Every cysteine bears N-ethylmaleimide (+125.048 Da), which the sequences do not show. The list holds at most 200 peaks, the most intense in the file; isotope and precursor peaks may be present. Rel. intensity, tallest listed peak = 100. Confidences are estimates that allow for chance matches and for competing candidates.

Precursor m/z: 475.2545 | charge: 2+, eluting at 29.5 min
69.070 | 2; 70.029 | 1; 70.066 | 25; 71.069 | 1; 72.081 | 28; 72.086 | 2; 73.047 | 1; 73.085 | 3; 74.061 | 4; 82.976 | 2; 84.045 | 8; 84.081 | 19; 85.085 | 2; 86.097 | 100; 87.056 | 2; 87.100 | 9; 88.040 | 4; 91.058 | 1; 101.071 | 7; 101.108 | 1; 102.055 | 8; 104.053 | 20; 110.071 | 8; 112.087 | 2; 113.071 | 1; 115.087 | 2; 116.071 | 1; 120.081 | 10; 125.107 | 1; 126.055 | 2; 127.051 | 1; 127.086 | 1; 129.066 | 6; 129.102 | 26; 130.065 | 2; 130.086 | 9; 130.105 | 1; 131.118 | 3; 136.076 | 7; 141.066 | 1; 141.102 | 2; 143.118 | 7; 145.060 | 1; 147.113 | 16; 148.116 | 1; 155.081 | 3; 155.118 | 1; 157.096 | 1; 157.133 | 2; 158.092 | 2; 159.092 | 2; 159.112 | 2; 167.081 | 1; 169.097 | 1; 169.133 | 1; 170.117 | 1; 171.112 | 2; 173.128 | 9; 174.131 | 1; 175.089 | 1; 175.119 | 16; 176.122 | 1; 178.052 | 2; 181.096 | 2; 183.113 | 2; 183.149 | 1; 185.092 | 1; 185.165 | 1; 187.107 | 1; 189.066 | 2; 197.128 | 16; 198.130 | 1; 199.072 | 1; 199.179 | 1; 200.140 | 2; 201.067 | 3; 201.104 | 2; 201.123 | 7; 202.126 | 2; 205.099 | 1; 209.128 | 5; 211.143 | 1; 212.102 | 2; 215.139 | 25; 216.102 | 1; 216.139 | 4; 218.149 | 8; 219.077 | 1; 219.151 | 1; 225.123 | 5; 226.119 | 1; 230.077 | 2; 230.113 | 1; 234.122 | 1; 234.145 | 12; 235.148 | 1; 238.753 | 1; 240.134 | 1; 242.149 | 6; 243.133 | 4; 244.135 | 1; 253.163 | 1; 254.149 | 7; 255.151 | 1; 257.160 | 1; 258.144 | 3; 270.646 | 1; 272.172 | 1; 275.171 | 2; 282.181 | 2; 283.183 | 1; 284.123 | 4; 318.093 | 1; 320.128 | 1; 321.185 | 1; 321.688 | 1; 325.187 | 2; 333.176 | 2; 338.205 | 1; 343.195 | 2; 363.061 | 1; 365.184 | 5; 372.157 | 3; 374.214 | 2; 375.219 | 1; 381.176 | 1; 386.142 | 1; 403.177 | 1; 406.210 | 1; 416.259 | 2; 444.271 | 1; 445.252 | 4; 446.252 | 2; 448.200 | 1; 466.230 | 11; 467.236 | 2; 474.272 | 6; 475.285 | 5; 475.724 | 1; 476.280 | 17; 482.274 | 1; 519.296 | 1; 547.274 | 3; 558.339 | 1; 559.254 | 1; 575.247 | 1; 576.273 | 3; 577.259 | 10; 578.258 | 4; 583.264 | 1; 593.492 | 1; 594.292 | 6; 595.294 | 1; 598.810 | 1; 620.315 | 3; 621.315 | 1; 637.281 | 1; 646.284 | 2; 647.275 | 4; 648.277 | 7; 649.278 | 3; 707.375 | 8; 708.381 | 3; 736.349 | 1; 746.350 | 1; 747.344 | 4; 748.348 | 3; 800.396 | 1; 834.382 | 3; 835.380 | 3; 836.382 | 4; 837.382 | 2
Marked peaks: 147.113 is y1 +K; 234.145 is y2 +S; 365.184 is y3 +M; 466.230 is y4 +T; 594.292 is y5 +Q; 707.375 is y6 +L; 243.133 is b2 +EI; 129.102 is y1-H2O; 130.086 is y1-NH3; 577.259 is y5-NH3; 225.123 is b2-H2O; 338.205 is b3-H2O; 102.055 is a1; 215.139 is a2; 320.128 is internal TMS; 325.187 is internal LQT-H2O; 343.195 is internal LQT; 74.061 is imm. T; 84.045 is imm. E-H2O; 84.081 is imm. K-NH3; 86.097 is imm. L/I; 101.071 is imm. Q; 101.108 is imm. K; 104.053 is imm. M; 85.085 is imm. K-NH3 13C; 87.100 is imm. L/I 13C; 130.105 is y1-H2O 13C; 148.116 is y1 13C; 235.148 is y2 13C; 244.135 is b2 13C; 467.236 is y4 13C; 578.258 is y5-NH3 13C; 595.294 is y5 13C; 708.381 is y6 13C
Call: EILQTMSK
Match confidence: secure, 99%
Could also be: none close
Mods: none; Elemental formula: C40H72N10O14S; Calculated mass: 948.4950 Da; Matched intensity: 45%; Bonds covered: 6 of 7; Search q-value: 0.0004; Protein's organism: Rattus norvegicus; Order not shown by the fragments: E1-I2

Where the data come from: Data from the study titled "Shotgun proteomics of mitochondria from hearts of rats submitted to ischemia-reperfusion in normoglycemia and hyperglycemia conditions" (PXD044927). The biological source of the sample is Rattus norvegicus. Recorded for this sample: material: cardiac mitochondria; treatment: ex vivo ischemia-reperfusion; medium: hyperglycemic Krebs-Henseleit buffer. Cleavage enzyme: trypsin. What were the spectra measured on? Q Exactive HF.